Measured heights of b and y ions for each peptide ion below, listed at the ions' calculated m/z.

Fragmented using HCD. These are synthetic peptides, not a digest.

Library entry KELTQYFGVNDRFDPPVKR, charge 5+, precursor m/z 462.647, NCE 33
[
	167.1165 <4> <y4+++>
	175.1190 <26> <y1>
	250.1712 <13> <y4++>
	258.1448 <6> <b2>
	298.6976 <100> <y5++>
	303.2139 <4> <y2>
	371.2289 <10> <b3>
	402.2823 <6> <y3>
	448.2457 <7> <y11+++>
	467.2529 <5> <y12+++>
	472.2766 <8> <b4>
	499.3351 <31> <y4>
	507.7958 <6> <y8++>
	516.2757 <5> <y13+++>
	565.3093 <6> <y9++>
	596.3879 <55> <y5>
	600.3351 <12> <b5>
	613.3163 <2> <y15+++>
	622.3307 <18> <y10++>
	671.8649 <6> <y11++>
	700.3757 <26> <y12++>
	763.3985 <4> <b6>
	773.9099 <4> <y13++>
]

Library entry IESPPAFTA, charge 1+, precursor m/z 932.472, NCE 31
[
	243.1339 <2> <b2>
	330.1660 <2> <b3>
	506.2609 <12> <y5>
	595.3086 <5> <b6>
	603.3137 <100> <y6>
	690.3457 <10> <y7>
	742.3770 <9> <b7>
	843.4247 <3> <b8>
]

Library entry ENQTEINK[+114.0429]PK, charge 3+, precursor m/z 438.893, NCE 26
[
	147.1128 <6> <y1>
	243.6554 <3> <y3++>
	244.0928 <5> <b2>
	244.1656 <95> <y2>
	300.6768 <6> <y4++>
	357.2189 <6> <y5++>
	372.1514 <7> <b3>
	421.7402 <3> <y6++>
	472.2640 <10> <y7++>
	473.1991 <10> <b4>
	486.3035 <36> <y3>
	536.2933 <3> <y8++>
	593.3148 <2> <y9++>
	600.3464 <100> <y4>
	602.2416 <25> <b5>
	713.4304 <32> <y5>
	715.3257 <3> <b6>
	842.4730 <4> <y6>
	943.5207 <1> <y7>
]

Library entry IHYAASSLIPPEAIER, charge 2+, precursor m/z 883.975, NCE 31
[
	175.1190 <7> <y1>
	251.1503 <59> <b2>
	304.1616 <2> <y2>
	414.2136 <39> <b3>
	485.2507 <12> <b4>
	488.2827 <8> <y4>
	556.2878 <12> <b5>
	643.3198 <5> <b6>
	714.3781 <5> <y6>
	730.3519 <7> <b7>
	811.4308 <100> <y7>
	827.4334 <6> <y15++>
	843.4359 <14> <b8>
	924.5149 <23> <y8>
	956.5200 <12> <b9>
	1037.5990 <13> <y9>
	1124.6310 <16> <y10>
	1211.6631 <31> <y11>
	1282.7002 <27> <y12>
	1353.7373 <35> <y13>
	1516.8005 <46> <y14>
]

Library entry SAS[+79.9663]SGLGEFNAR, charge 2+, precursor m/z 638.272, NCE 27
[
	159.0764 <12> <b2>
	175.1190 <6> <y1>
	246.1561 <4> <y2>
	326.0748 <5> <b3>
	360.1990 <9> <y3>
	403.7114 <5> <y7++>
	470.1283 <2> <b5>
	475.7382 <1> <y9++>
	507.2674 <24> <y4>
	636.3100 <15> <y5>
	693.3315 <100> <y6>
	806.4155 <35> <y7>
	863.4370 <36> <y8>
	950.4690 <18> <y9>
	1117.4674 <6> <y10>
]

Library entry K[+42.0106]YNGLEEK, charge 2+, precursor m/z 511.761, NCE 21
[
	147.1128 <12> <y1>
	276.1554 <24> <y2>
	334.1761 <44> <b2>
	405.1980 <11> <y3>
	448.2191 <13> <b3>
	505.2405 <2> <b4>
	518.2820 <4> <y4>
	575.3035 <25> <y5>
	618.3246 <6> <b5>
	689.3464 <100> <y6>
	747.3672 <12> <b6>
	852.4098 <28> <y7>
	876.4098 <7> <b7>
]

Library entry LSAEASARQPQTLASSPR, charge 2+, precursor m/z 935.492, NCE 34
[
	175.1190 <19> <y1>
	201.1234 <8> <b2>
	272.1717 <24> <y2>
	359.2037 <16> <y3>
	401.2031 <9> <b4>
	446.2358 <10> <y4>
	517.2729 <10> <y5>
	570.2938 <8> <b11++>
	620.8177 <9> <b12++>
	630.3569 <9> <y6>
	656.3600 <10> <y12++>
	735.3946 <100> <y14++>
	786.4105 <24> <b8>
	835.4344 <8> <y16++>
	914.4690 <34> <b9>
	956.5160 <83> <y9>
	1084.5746 <36> <y10>
	1424.7493 <19> <b14>
	1511.7812 <9> <b15>
	1598.8132 <16> <b16>
]

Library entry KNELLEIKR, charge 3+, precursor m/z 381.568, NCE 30
[
	175.1190 <52> <y1>
	208.6526 <61> <y3++>
	243.1396 <11> <b4++>
	273.1739 <5> <y4++>
	303.2139 <69> <y2>
	329.7159 <18> <y5++>
	372.1878 <23> <b3>
	386.2580 <17> <y6++>
	416.2980 <83> <y3>
	450.7793 <11> <y7++>
	485.2718 <39> <b4>
	507.8008 <34> <y8++>
	545.3406 <100> <y4>
	598.3559 <14> <b5>
	658.4246 <43> <y5>
	727.3985 <6> <b6>
	771.5087 <23> <y6>
	900.5513 <2> <y7>
]

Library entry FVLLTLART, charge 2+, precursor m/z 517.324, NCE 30
[
	120.0655 <2> <y1>
	247.1441 <66> <b2>
	276.1666 <2> <y2>
	347.2037 <9> <y3>
	360.2282 <23> <b3>
	460.2878 <15> <y4>
	473.3122 <2> <b4>
	561.3355 <63> <y5>
	574.3599 <1> <b5>
	674.4196 <54> <y6>
	787.5036 <100> <y7>
	886.5720 <5> <y8>
]

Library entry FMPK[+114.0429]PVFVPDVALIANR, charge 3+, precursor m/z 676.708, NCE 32
[
	175.1190 <4> <y1>
	279.1162 <10> <b2>
	289.1619 <3> <y2>
	360.1990 <14> <y3>
	473.2831 <26> <y4>
	481.2519 <2> <b7++>
	484.7798 <23> <y9++>
	534.3140 <3> <y10++>
	586.3671 <31> <y5>
	618.3068 <4> <b4>
	657.4042 <37> <y6>
	756.4727 <24> <y7>
	814.4280 <4> <b6>
	871.4996 <21> <y8>
	875.5042 <12> <y15++>
	961.4964 <9> <b7>
	968.5524 <100> <y9>
	1060.5648 <11> <b8>
	1067.6207 <5> <y10>
	1214.6892 <4> <y11>
	1410.8103 <19> <y13>
]